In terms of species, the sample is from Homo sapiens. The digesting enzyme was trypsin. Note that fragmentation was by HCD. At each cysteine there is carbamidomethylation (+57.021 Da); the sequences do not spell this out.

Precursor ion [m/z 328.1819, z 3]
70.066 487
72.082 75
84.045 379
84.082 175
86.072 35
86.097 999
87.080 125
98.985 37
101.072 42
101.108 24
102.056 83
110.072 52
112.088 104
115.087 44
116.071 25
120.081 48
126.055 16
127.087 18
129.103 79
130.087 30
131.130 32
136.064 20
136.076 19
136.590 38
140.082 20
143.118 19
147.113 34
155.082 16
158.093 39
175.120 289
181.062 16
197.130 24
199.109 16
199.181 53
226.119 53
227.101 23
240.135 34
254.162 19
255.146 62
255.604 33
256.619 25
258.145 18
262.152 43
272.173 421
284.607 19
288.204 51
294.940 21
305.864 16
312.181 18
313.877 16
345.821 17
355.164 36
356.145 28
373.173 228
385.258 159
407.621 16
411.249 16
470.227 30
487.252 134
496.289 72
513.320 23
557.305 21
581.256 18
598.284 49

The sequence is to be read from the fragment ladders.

With m/z 328.1819 and charge 3+, the precursor has a neutral mass of 981.524 Da.

Series: y; read from: C-terminus; start: water plus a proton (19.018):
y1 175.120: +156.102 = R
y2 272.173: +97.053 = P
y3 385.258: +113.085 = L/I
y4 513.320: +128.062 = Q
Final y -> MH+: 469.21 = an unread stretch

The b-ion series, read from the N-terminus, with a start of 1.007 (one proton):
b2 258.145: +257.138 = a gap that fits E + K, or R + T (order open)
b3 373.173: +115.028 = D
b4 470.227: +97.054 = P
b5 598.284: +128.057 = Q
Mass difference, last b ion to MH+ minus H2O: 366.24 = an unread stretch

These steps get as far as [257.138 Da]DPQLPR, leaving the gaps open. Leu and Ile weigh the same, so both are written L.

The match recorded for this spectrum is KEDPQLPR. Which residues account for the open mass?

KE weighs 257.138, for the gap of 257.138.
Peptide mass: 981.524 Da (calculated).

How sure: 99%
Peak annotations: {"70.066": "imm(P)", "84.045": "imm(E-H2O)", "84.082": "imm(K-NH3)", "86.097": "imm(L/I)", "101.072": "imm(Q)", "101.108": "a1+", "102.056": "imm(E)", "112.088": "imm(R-NH3)", "136.590": "y2++", "158.093": "y1-NH3+", "175.120": "y1+", "226.119": "internal-PQ", "227.101": "b4-NH3++", "240.135": "b2-H2O+", "254.162": "y2-H2O+", "255.146": "y2-NH3+", "258.145": "b2+", "272.173": "y2+", "355.164": "b3-H2O+", "356.145": "b3-NH3+", "373.173": "b3+", "385.258": "y3+", "470.227": "b4+", "496.289": "y4-NH3+", "513.320": "y4+", "581.256": "b5-NH3+", "598.284": "b5+"}